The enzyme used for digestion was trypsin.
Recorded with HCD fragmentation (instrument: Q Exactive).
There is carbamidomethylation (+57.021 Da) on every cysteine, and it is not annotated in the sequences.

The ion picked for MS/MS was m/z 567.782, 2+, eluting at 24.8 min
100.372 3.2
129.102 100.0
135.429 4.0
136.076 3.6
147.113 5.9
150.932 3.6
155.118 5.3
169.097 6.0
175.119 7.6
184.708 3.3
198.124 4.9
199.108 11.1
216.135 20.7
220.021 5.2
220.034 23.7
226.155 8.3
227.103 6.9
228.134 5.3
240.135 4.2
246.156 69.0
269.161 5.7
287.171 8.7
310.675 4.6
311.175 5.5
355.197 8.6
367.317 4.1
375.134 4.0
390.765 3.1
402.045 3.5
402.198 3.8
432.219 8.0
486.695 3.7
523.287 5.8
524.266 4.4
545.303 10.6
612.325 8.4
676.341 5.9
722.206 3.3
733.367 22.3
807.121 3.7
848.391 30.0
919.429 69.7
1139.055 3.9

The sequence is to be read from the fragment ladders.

The precursor has m/z 567.782 and charge 2+, which gives a neutral mass of 1133.549 Da.

The y ions, taken from the C-terminus, build up from water plus a proton (19.018):
y1 175.119: +156.101 = R
y2 246.156: +71.037 = A
y ion 432.219: +186.063 = perhaps W, or A + D, or E + G (order unknown)
y ion 545.303: +113.084 = L/I
y ion 676.341: +131.038 = M
y ion 733.367: +57.026 = G
y ion 848.391: +115.024 = D
y ion 919.429: +71.038 = A
Interval from the last y ion to the full peptide (MH+): 215.13 = perhaps K + S (order unknown)

We read the b series from the N-terminus, starting from a proton (1.007):
b2 216.135: +215.128 = perhaps K + S (order unknown)
b3 287.171: +71.036 = A
b4 402.198: +115.027 = D

The steps fix [gap 215.128]ADGML[gap 186.063]AR, where a mass stands for residues that they leave open. Mass does not tell L from I, so L stands for either.

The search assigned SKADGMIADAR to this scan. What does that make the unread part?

The gap of 215.128 is SK, calculated 215.127.
The gap of 186.063 is AD, calculated 186.064.
Peptide mass: 1133.550 Da (calculated).

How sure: confident, 99%
Fragment matches: y1 = 175.119 | y2 = 246.156 | y4 = 432.219 | y5 = 545.303 | y6 = 676.341 | y7 = 733.367 | y8 = 848.391 | y9 = 919.429 | y10++ = 524.266 | b2 = 216.135 | b3 = 287.171 | b4 = 402.198 | b2-H2O = 198.124 | b2-NH3 = 199.108 | b3-H2O = 269.161 | int. ADGM = 375.134